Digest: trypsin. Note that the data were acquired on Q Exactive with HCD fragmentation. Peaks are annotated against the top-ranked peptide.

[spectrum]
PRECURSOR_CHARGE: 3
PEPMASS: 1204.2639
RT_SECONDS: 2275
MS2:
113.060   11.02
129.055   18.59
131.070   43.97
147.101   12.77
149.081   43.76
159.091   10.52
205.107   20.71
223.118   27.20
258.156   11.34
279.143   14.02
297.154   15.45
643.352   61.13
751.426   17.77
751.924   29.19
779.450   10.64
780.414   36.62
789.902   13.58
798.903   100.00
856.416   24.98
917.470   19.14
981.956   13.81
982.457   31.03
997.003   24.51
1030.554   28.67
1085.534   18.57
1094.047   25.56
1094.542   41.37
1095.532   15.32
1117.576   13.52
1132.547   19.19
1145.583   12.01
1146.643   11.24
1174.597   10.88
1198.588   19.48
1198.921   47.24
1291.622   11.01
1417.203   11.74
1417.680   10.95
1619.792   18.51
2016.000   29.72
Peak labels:
643.352	y6
780.414	y7
917.470	y8
1030.554	y9
1145.583	y10
798.903	y15++
258.156	b2
1117.576	b10
1174.597	b11
1619.792	b15
789.902	y15-H2O++
1198.588	prec-NH3+++
159.091	imm. W
1198.921	prec-NH3+++ 13C
Peptide call: RTPPAGVFYQGWSATPIANGSLGHDIHHPRGDAK (0.90)
Elemental formula: C161H240N50O46
Calculated mass: 3609.7978 Da
Error: -7.7 ppm
Cleavages seen: 10 of 33
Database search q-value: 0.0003